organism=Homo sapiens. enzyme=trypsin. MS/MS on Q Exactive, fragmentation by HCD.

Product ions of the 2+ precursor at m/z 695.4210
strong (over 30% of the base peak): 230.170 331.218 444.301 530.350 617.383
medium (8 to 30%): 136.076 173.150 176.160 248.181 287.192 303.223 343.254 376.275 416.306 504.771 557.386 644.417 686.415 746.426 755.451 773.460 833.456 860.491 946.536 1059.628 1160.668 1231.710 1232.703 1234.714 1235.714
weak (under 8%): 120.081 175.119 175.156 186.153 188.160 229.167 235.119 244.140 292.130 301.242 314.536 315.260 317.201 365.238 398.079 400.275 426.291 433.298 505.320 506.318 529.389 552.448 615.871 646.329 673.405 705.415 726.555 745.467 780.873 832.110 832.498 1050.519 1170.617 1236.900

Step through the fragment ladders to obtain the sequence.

The precursor is at m/z 695.4210, its charge is 2+, and its neutral mass is 1388.827 Da.

y fragments, read from the C-terminus, starting with one water and one proton (19.018):
y1 376.275: +357.257 = K(+229.16)
y2 433.298: +57.023 = G
y3 530.350: +97.052 = P
y4 617.383: +87.033 = S
y5 746.426: +129.043 = E
y6 833.456: +87.030 = S
y7 946.536: +113.080 = L/I
y8 1059.628: +113.092 = L/I
The last y ion falls 330.21 short of MH+, which corresponds to T with the terminal +229.16

For the b series, read from the N-terminus and start from a proton (1.007):
b1 331.218: +330.211 = T with the terminal +229.16
b2 444.301: +113.083 = L/I
b3 557.386: +113.085 = L/I
b4 644.417: +87.031 = S
b5 773.460: +129.043 = E
b6 860.491: +87.031 = S
End of the b ladder to MH+ - H2O: 511.33 = residues left unassigned

The peptide [TMT6plex]-TLLSESPGK[TMT6plex] is the match, with a theoretical mass of 1388.828 Da. Caveat: nothing in these steps tells L from I.

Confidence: 99%
Marked peaks:
230.170	cleaved tag
303.223	a1
331.218	b1
376.275	y1
416.306	a2
426.291	b2-H2O
433.298	y2
444.301	b2
529.389	a3
530.350	y3
557.386	b3
617.383	y4
644.417	b4
686.415	prec-H2O++
745.467	a5
746.426	y5
755.451	b5-H2O
773.460	b5
832.498	a6
833.456	y6
860.491	b6
946.536	y7
1059.628	y8